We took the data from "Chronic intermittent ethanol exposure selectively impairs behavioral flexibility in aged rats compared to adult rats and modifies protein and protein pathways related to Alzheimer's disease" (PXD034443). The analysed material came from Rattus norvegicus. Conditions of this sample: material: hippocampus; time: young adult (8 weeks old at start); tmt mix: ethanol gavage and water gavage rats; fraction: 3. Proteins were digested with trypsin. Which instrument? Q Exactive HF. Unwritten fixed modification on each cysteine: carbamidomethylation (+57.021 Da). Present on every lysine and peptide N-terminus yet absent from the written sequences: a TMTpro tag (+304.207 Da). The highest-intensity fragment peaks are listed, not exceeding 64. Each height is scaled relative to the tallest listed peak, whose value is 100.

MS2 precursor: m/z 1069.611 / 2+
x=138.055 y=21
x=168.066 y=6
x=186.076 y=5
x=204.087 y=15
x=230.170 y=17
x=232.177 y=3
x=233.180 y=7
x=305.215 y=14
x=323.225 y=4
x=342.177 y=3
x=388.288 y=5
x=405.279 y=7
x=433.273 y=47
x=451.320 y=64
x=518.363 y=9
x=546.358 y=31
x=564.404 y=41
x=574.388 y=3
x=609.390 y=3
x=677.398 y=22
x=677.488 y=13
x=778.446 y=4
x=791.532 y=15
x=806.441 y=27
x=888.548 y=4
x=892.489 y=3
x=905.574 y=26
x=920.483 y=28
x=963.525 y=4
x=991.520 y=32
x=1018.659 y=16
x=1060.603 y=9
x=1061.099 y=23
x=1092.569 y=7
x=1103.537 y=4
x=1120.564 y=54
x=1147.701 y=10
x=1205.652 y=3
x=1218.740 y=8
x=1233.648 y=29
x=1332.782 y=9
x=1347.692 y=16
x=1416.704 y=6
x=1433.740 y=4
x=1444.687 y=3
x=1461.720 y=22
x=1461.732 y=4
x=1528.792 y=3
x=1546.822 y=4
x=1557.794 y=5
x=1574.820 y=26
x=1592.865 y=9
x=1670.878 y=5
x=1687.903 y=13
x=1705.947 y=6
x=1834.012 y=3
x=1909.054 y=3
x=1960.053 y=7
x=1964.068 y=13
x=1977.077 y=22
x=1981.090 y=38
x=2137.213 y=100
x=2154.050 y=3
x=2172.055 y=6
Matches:
* QIMENAEINNIIK 0.99
PTMs: only the fixed ones | Elemental formula: C81[13C]14H162N20[15N]4O28S | Theoretical neutral mass: 2137.2062 Da | Intensity explained: 67% | Bonds covered: 12 of 12 | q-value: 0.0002 | Neutral mass: 2137.207 Da | Residues whose order the peaks leave open: none
Peaks accounted for:
305.215 whole tag
342.177 internal-INN
405.279 a1
433.273 b1
451.320 y1
518.363 a2
546.358 b2
564.404 y2
677.398 b3
677.488 y3
778.446 a4
791.532 y4
806.441 b4
888.548 y5-NH3
892.489 a5
905.574 y5
920.483 b5
963.525 a6
991.520 b6
1018.659 y6
1060.603 prec-H2O++
1061.099 prec-NH3++
1092.569 a7
1103.537 b7-NH3
1120.564 b7
1147.701 y7
1205.652 a8
1218.740 y8
1233.648 b8
1332.782 y9
1347.692 b9
1433.740 a10
1461.732 b10
1546.822 a11
1557.794 b11-NH3
1574.820 b11
1592.865 y11
1670.878 b12-NH3
1687.903 b12
1705.947 y12